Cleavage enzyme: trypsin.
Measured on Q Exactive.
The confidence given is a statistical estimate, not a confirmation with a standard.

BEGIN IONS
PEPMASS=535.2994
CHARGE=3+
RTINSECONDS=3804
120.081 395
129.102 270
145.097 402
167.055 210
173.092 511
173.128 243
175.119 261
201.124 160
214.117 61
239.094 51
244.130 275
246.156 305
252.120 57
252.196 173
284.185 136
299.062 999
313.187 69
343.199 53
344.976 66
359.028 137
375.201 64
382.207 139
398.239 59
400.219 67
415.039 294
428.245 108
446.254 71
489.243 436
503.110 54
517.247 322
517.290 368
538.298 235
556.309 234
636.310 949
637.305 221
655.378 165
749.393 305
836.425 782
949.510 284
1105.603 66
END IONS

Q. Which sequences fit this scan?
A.
1. TAAVGVGVLSLFNEAR (prob. 99%)

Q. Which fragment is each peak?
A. 120.08 immonium F, 145.10 a2, 173.09 b2, 173.13 internal LS-CO, 175.12 y1, 201.12 internal LS, 214.12 internal GVG, 244.13 b3, 246.16 y2, 313.19 internal VGVG, 343.20 b4, 375.20 y3, 382.21 b5-H2O, 400.22 b5, 489.24 y4, 538.30 b7-H2O, 556.31 b7, 636.31 y5, 655.38 b8, 749.39 y6, 836.43 y7, 949.51 y8, 1105.60 y10